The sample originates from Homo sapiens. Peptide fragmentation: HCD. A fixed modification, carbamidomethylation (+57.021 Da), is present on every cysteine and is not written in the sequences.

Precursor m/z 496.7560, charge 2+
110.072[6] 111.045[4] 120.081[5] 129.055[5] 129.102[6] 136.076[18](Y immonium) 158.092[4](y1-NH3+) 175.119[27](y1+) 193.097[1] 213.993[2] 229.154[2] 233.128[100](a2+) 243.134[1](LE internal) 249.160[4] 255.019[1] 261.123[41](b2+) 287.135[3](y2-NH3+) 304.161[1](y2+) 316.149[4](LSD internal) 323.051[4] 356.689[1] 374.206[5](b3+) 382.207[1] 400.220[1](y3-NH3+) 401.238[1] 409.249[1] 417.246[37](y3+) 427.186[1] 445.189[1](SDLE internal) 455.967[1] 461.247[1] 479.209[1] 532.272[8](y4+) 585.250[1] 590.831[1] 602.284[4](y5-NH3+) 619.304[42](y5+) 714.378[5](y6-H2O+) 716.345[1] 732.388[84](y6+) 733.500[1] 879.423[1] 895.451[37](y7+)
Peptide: PYLSDLER, probability 0.99
Molecular formula: C44H69N11O15; Calculated monoisotopic mass: 991.4975 Da; Precursor error: -0.0 ppm; Matched intensity: 88%; Backbone bonds with an ion: 7 of 7; Precursor neutral mass: 991.497 Da; Residues whose order the peaks leave open: none